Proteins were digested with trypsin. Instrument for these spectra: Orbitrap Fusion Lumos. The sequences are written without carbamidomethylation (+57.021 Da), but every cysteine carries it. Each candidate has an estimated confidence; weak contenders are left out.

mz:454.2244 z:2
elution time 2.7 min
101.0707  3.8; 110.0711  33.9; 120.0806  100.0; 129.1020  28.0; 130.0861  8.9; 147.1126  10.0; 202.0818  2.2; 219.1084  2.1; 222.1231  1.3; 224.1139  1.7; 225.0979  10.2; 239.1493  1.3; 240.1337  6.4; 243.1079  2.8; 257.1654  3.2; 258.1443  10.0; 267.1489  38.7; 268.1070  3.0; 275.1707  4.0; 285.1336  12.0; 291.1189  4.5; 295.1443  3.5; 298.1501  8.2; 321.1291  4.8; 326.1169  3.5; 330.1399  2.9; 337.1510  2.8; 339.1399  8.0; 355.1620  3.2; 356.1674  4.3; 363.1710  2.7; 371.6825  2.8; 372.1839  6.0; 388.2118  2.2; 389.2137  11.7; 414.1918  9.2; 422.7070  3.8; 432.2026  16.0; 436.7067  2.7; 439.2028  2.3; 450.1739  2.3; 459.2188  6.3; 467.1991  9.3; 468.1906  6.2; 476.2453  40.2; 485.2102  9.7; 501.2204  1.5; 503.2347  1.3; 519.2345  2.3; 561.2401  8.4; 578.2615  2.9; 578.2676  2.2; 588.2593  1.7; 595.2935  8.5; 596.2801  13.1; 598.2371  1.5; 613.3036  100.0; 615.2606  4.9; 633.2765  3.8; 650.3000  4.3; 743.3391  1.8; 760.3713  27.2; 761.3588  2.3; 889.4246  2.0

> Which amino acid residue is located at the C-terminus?
Lysine (K).

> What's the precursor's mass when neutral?
First m/z − 1.00728, then × 2: 906.434 Da.

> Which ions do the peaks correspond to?
147.1126 [y1 +K]; 275.1707 [y2 +Q]; 389.2137 [y3 +N]; 476.2453 [y4 +S]; 613.3036 [y5 +H]; 760.3713 [y6 +F]; 295.1443 [b2 +FF]; 432.2026 [b3 +H]; 519.2345 [b4 +S]; 633.2765 [b5 +N]; 129.1020 [y1-H2O]; 130.0861 [y1-NH3]; 258.1443 [y2-NH3]; 372.1839 [y3-NH3]; 459.2188 [y4-NH3]; 595.2935 [y5-H2O]; 596.2801 [y5-NH3]; 298.1501 [y5-H2O++]; 371.6825 [y6-H2O++]; 414.1918 [b3-H2O]; 501.2204 [b4-H2O]; 615.2606 [b5-H2O]; 267.1489 [a2]; 202.0818 [int(SN)]; 225.0979 [int(HS)]; 243.1079 [int(NQ)]; 285.1336 [int(FH)]; 321.1291 [int(HSN-H2O)]; 330.1399 [int(SNQ)]; 339.1399 [int(HSN)]; 467.1991 [int(HSNQ)]; 101.0707 [imm Q]; 110.0711 [imm H]; 120.0806 [imm F]

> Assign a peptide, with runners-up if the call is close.
1. FFHSNQK | very high, 99%

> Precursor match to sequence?
The error is -0.6 ppm relative to the theoretical m/z of 454.2247.

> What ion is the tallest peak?
Peak m/z 120.0806 -> imm F: the immonium ion of phenylalanine.

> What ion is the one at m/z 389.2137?
It is y3 at m/z 389.2137: the last 3 residues (NQK), charge 1+.

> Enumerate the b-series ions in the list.
b2, b3, b4 and b5.